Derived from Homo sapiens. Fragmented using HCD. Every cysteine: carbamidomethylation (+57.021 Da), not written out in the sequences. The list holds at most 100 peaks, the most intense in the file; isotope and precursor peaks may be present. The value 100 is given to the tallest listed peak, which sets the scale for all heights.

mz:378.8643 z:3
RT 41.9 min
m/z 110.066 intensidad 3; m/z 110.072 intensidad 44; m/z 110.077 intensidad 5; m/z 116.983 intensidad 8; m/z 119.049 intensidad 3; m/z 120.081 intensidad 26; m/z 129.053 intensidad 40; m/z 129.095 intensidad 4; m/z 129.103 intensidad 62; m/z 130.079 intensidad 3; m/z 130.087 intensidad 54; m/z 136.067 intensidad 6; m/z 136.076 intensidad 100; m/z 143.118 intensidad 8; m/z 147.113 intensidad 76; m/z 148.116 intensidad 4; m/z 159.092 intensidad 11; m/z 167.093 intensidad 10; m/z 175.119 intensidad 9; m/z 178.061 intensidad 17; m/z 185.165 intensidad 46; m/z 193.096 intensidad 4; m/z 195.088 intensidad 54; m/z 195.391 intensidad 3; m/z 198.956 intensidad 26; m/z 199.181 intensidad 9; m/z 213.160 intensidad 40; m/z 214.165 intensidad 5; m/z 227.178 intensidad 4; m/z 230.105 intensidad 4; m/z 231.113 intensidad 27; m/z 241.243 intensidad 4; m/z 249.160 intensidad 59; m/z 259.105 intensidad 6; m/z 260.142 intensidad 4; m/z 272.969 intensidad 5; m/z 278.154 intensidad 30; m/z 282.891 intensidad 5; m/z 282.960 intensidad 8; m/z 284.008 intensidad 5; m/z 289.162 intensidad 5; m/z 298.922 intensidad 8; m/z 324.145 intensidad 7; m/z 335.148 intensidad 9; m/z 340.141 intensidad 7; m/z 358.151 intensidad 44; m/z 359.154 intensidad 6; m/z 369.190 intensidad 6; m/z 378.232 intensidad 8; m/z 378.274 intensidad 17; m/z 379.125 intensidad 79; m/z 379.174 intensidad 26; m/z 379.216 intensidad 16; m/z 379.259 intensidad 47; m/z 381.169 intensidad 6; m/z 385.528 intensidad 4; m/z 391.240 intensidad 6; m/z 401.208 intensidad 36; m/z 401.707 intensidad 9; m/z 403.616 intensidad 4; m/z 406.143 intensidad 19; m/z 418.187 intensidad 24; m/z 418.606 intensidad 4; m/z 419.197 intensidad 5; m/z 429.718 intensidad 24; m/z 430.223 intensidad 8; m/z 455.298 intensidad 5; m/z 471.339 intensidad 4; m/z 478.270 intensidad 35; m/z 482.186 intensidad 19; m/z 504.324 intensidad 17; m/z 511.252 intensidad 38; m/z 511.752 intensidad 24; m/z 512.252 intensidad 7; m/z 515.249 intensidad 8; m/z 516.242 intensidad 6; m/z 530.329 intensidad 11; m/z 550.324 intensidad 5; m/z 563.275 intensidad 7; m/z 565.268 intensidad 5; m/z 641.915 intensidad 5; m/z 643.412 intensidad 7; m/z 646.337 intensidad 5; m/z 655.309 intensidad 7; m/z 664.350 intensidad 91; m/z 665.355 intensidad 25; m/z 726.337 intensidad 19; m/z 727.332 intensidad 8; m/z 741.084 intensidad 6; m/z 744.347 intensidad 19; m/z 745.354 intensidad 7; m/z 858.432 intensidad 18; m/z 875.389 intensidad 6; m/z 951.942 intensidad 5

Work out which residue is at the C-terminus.
Lysine, symbol K.

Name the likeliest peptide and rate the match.
IYGHWSIMK [99%]

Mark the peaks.
imm(H)	110.072
y1-H2O	129.103
y1-NH3	130.087
imm(Y)	136.076
y1	147.113
y1 isotope	148.116
imm(W)	159.092
internal-GH-CO	167.093
internal-GH	195.088
a2	249.160
y2-H2O	260.142
y2	278.154
internal-HW	324.145
internal-YGH	358.151
internal-YGH isotope	359.154
internal-GHW	381.169
y3	391.240
y6++	401.208
y6++ isotope	401.707
y7++	429.718
y7++ isotope	430.223
y4	478.270
y8++	511.252
y8++ isotope	511.752
y8++ 2nd isotope	512.252
y5-H2O	646.337
y5	664.350
y5 isotope	665.355
b6-H2O	726.337
b6	744.347
b6 isotope	745.354
y7	858.432

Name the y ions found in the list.
y1, y2, y3, y4, y5, y6, y7 and y8.

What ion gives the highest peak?
The ion imm(Y) accounts for m/z 136.076: the immonium ion of tyrosine.